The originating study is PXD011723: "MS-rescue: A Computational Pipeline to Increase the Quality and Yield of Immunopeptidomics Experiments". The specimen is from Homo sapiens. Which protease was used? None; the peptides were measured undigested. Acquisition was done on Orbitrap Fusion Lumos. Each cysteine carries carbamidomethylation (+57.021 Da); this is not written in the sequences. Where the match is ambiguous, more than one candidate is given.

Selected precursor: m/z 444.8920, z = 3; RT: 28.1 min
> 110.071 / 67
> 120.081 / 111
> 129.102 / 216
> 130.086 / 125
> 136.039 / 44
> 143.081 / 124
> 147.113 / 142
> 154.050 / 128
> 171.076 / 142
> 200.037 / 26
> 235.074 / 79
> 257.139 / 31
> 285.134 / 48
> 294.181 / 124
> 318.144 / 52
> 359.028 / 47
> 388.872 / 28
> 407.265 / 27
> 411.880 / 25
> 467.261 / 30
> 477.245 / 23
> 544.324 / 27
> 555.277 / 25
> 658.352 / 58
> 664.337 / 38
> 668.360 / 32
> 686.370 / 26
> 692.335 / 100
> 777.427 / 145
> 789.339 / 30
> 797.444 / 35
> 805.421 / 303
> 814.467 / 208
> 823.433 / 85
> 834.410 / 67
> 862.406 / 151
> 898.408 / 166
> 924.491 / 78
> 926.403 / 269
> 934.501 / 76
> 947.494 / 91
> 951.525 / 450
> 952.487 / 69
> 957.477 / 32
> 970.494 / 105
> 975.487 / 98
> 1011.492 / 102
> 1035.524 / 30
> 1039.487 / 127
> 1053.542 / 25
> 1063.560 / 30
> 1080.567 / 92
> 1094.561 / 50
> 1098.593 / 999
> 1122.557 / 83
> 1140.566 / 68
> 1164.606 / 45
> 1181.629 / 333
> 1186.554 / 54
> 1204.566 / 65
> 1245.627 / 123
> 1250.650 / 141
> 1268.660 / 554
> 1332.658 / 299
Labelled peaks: 1098.593 -> y(8), 951.525 -> y(7), 1181.629 -> y(9)-CH4SO, 1332.658 -> precursor, 926.403 -> b(7), 129.102 -> y(1)-H2O, 814.467 -> y(6), 898.408 -> a(7), 862.406 -> b(7)-CH4SO, 147.113 -> y(1), 171.076 -> b(2)-CH4SO, 1039.487 -> b(8), 130.086 -> y(1)-NH3, 294.181 -> y(2), 1245.627 -> y(9), 120.081 -> imm(F), 1011.492 -> a(8), 975.487 -> b(8)-CH4SO, 1122.557 -> b(9)-CH4SO, 235.074 -> b(2), 934.501 -> y(7)-NH3, 110.071 -> imm(H), 1186.554 -> b(9), 318.144 -> b(3)-CH4SO, 285.134 -> int(FH), 797.444 -> y(6)-NH3, 257.139 -> int(FH-CO), 789.339 -> b(6), 544.324 -> y(4), 407.265 -> y(3), 555.277 -> int(FHNR)
Call: SM(+15.99)FHNRHLFK (very strong, 99%)
Chemical formula: C60H89N19O14S | Share of listed intensity explained: 63% | Cleavages seen: 8 of 9 | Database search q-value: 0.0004 | Residues whose order the peaks leave open: N5-R6